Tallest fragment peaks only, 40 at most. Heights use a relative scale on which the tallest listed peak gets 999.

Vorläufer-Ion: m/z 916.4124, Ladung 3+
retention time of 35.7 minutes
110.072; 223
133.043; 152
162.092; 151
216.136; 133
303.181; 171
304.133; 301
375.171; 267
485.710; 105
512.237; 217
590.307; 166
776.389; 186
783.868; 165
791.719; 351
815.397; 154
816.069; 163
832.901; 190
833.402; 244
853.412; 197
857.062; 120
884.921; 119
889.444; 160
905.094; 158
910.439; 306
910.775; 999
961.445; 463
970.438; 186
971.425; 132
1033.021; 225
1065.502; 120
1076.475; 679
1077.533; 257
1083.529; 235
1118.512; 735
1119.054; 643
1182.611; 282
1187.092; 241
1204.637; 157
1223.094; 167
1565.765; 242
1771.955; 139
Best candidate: [Acetyl]-FNAHGDANTIVC[Carbamidomethyl]NSKDGGAWGTEQR
Estimated confidence: highly likely, 90%
Calculated monoisotopic mass: 2746.2154 Da; Share of listed intensity explained: 44%; Protein's organism: Homo sapiens; Measured neutral mass: 2746.215 Da
Peak annotations:
| m/z | ion |
|---|---|
| 303.181 | y2 |
| 590.307 | y5 |
| 776.389 | y6 |
| 961.445 | y9 |
| 1076.475 | y10 |
| 832.901 | y15++ |
| 889.444 | y16++ |
| 1118.512 | y21++ |
| 304.133 | b2 |
| 375.171 | b3 |
| 512.237 | b4 |
| 485.710 | b9++ |
| 1065.502 | b10-H2O |
| 162.092 | a1 |
| 110.072 | Imm-H |
| 133.043 | Imm-C(cam) |
| 833.402 | y15++ isotope |

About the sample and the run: Material from Homo sapiens was analysed. Digestion was done with trypsin. The data were collected using HCD fragmentation.